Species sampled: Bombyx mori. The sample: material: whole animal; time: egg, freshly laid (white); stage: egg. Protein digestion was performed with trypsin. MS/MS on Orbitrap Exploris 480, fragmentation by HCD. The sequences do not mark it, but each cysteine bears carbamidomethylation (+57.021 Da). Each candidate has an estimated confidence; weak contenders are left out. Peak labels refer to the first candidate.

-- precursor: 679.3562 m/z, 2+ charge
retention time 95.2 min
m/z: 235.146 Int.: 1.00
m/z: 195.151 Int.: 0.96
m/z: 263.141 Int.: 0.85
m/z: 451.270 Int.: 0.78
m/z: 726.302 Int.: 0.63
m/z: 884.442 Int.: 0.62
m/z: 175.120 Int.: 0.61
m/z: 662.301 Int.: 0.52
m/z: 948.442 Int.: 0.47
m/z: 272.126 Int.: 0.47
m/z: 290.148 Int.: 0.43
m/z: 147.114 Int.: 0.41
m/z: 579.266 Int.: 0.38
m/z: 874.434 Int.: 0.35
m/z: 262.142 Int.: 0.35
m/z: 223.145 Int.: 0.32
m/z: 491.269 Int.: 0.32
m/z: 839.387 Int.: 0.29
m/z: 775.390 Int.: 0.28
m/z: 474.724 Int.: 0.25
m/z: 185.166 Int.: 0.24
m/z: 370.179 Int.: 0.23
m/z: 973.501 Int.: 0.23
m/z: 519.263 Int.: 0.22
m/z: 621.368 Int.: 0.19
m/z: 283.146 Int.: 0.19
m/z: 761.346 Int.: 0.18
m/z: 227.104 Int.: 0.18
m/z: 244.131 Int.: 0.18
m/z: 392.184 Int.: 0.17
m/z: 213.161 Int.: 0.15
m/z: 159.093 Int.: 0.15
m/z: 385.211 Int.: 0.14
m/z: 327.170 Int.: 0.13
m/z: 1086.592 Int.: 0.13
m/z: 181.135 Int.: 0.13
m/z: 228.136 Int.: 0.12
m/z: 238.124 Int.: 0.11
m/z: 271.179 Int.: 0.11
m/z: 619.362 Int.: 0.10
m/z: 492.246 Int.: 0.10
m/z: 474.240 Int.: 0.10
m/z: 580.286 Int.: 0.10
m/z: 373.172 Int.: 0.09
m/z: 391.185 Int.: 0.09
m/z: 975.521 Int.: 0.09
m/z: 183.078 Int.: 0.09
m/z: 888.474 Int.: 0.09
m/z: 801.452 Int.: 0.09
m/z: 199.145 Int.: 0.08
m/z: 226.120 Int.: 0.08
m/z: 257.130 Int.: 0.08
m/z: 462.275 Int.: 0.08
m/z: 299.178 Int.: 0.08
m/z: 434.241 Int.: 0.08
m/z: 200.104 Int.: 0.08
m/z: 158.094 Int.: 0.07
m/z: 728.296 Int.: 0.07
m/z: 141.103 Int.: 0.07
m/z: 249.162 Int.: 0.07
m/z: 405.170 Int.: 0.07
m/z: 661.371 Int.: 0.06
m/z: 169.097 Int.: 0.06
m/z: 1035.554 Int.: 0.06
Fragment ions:
175.120,y1 +R
290.148,y2 +D
761.346,y6
874.434,y7 +I
973.501,y8 +V
1086.592,y9 +L
272.126,b3 +DGV
385.211,b4 +L
158.094,y1-NH3
244.131,a3
Top hit: DGVLVINIEDDR [confident, 99%]
Mods: none | Chemical formula: C57H96N16O22 | Calculated mass: 1356.6885 Da | Precursor mass error: +6.9 ppm | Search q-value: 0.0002 | Precursor neutral mass: 1356.698 Da | Order taken from the database: D1-V3, N7-D10